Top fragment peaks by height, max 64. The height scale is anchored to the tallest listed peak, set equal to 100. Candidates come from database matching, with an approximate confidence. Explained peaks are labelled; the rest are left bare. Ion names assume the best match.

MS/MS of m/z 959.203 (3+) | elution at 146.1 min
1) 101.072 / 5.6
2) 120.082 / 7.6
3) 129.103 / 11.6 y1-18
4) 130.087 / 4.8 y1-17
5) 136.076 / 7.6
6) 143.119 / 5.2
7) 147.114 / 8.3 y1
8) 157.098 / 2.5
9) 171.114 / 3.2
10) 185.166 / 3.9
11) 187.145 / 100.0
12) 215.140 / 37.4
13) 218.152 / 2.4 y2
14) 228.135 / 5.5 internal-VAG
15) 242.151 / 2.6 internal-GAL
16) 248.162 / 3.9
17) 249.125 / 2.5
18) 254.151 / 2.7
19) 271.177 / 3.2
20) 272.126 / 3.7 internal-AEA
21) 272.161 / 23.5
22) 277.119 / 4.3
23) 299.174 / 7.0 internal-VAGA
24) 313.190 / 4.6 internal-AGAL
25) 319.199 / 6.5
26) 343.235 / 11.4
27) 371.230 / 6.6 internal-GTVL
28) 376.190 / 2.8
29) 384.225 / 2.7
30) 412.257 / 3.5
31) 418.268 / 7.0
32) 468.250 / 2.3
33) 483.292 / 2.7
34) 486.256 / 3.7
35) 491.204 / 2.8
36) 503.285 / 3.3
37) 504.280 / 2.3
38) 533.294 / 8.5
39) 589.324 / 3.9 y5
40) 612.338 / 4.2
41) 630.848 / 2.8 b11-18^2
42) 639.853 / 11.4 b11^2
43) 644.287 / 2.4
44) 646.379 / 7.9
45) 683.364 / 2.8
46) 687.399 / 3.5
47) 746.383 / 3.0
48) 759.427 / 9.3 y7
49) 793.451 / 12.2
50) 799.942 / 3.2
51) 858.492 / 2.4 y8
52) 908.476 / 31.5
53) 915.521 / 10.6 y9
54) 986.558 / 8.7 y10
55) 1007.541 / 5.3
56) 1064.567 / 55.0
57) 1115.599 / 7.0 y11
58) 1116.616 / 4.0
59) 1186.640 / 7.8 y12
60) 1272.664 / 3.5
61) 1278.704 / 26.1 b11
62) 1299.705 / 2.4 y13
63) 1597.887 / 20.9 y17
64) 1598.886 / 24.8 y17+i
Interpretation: [Carbamyl]-RGLC[Carbamidomethyl]GTVLIHKVAGALAEAGVGLEEIAK (very likely, 90%)
Matched intensity: 32%
Protein: Triokinase/FMN cyclase (TKFC, Q3LXA3)
Location: 152-179
Species: Homo sapiens
Residues the ladder does not order: R1-K11, V12-A15, G22-L23, E24-I26

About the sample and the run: The sample was taken from Homo sapiens. Experimental condition: method: Q Exactive, LC-MS/MS. Protein digestion was performed with trypsin. Ions fragmented via HCD.